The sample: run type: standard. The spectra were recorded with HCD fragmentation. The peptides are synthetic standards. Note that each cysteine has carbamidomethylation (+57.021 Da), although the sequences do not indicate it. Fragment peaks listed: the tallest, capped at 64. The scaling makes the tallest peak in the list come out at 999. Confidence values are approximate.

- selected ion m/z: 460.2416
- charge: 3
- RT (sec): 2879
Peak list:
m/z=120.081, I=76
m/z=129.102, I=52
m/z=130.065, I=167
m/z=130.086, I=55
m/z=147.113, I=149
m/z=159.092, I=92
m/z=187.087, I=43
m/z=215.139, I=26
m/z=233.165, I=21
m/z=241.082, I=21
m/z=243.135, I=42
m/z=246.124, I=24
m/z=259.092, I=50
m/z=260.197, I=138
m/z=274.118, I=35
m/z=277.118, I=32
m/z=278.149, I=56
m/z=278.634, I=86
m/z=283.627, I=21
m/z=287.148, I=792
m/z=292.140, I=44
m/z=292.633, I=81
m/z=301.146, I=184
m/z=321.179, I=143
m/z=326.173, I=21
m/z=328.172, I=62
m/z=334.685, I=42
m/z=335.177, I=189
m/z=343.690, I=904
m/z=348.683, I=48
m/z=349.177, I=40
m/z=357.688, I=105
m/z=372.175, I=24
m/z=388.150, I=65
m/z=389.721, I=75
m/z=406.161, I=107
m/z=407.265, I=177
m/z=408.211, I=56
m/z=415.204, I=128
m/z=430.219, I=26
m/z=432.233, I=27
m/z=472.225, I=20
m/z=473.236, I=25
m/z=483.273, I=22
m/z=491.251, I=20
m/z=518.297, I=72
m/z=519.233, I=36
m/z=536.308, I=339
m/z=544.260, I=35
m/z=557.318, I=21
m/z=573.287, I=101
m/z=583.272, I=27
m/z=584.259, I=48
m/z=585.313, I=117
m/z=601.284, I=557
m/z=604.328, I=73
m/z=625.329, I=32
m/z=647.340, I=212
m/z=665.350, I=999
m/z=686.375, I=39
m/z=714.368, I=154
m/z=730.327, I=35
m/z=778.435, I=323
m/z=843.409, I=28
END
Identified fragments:
ion	m/z
y1	147.113
y2	260.197
y3	407.265
y4	536.308
y5	665.350
y6	778.435
y6 2+	389.721
y9 2+	604.328
b3	328.172
b4	415.204
b5	601.284
b5 2+	301.146
b6	714.368
b6 2+	357.688
b7	843.409
y1-H2O	129.102
y1-NH3	130.086
y4-H2O	518.297
y5-H2O	647.340
b5-H2O	583.272
b5-NH3	584.259
b5-H2O 2+	292.140
b5-NH3 2+	292.633
b6-H2O 2+	348.683
b6-NH3 2+	349.177
a5	573.287
a6	686.375
int(LE-CO)	215.139
int(EE-H2O)	241.082
int(LE)	243.135
int(SW-CO)	246.124
int(EE)	259.092
int(SW)	274.118
int(EF)	277.118
int(LEE)	372.175
int(EEF-H2O)	388.150
int(EEF)	406.161
int(RSW)	430.219
int(NRSW)	544.260
immonium F	120.081
immonium W	159.092
Leading candidate: GNRSWLEEFLK
Chance of being right: 99%
Also possible: none close
PTMs: none
Elemental formula: C63H95N17O18
Precursor mass error: -0.8 ppm
Matched intensity: 63%
Residues the ladder does not order: G1-N2